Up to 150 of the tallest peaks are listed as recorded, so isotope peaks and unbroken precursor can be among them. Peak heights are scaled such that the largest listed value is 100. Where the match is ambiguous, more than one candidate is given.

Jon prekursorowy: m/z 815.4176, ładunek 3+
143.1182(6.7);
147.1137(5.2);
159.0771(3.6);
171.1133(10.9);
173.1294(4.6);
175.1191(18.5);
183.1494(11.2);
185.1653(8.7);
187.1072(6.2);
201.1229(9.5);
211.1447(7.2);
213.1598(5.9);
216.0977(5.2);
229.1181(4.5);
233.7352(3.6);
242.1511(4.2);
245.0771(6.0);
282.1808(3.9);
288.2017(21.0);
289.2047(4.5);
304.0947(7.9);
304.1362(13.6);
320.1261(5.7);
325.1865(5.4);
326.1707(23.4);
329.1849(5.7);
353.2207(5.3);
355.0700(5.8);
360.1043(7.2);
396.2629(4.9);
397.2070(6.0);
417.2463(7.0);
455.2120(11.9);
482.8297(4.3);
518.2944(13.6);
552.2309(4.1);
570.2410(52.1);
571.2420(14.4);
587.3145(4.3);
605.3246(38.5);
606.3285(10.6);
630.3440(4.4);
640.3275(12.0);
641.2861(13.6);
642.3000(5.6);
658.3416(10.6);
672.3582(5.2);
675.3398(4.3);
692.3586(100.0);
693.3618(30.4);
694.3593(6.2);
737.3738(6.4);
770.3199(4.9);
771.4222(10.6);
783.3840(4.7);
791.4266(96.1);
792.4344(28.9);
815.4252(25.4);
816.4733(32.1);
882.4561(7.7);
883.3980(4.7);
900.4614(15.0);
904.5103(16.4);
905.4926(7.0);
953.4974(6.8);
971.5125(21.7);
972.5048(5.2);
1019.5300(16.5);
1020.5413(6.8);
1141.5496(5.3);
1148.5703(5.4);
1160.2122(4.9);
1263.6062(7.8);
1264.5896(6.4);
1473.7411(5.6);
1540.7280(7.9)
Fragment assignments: 175.1191 [y1 +R] | 288.2017 [y2 +I] | 417.2463 [y3 +E] | 518.2944 [y4 +T] | 605.3246 [y5 +S] | 692.3586 [y6 +S] | 791.4266 [y7 +V] | 904.5103 [y8 +I] | 1019.5300 [y9 +D] | 1148.5703 [y10 +E] | 1263.6062 [y11 +D] | 1473.7411 [y13 +PL] | 737.3738 [y13^2] | 171.1133 [b2 +VA] | 242.1511 [b3 +A] | 329.1849 [b4 +S] | 658.3416 [b7 +LSE] | 771.4222 [b8 +I] | 900.4614 [b9 +E] | 971.5125 [b10 +A] | 1540.7280 [b15] | 587.3145 [y5-18] | 675.3398 [y6-17] | 640.3275 [b7-18] | 882.4561 [b9-18] | 953.4974 [b10-18] | 143.1182 [a2] | 630.3440 [a7] | 159.0771 [internal AS] | 173.1294 [internal SL-28] | 183.1494 [internal PL-28] | 185.1653 [internal IV-28] | 187.1072 [internal VS] | 201.1229 [internal SL] | 211.1447 [internal PL] | 213.1598 [internal IV] | 229.1181 [internal LD] | 245.0771 [internal DE] | 282.1808 [internal APL] | 326.1707 [internal PLD] | 360.1043 [internal DED] | 397.2070 [internal APLD] | 455.2120 [internal PLDE] | 570.2410 [internal PLDED] | 289.2047 [y2 isotope] | 571.2420 [internal PLDED isotope] | 606.3285 [y5 isotope] | 693.3618 [y6 isotope] | 694.3593 [y6 2nd isotope] | 792.4344 [y7 isotope] | 1020.5413 [y9 isotope]
ID: VAASLSEIEAPLDEDIVSSTEIR, 0.99
Modifications: none
Elemental formula: C104H174N26O41
Calculated monoisotopic mass: 2443.2330 Da
Share of listed intensity explained: 79%
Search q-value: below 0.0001

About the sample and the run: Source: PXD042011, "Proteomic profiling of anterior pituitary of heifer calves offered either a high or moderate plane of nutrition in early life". The biological source of the sample is Bos taurus. Sample details: material: anterior pituitary; time: 21 weeks of age. Cleaved with trypsin. Fragment spectra were generated by HCD and measured on Q Exactive HF.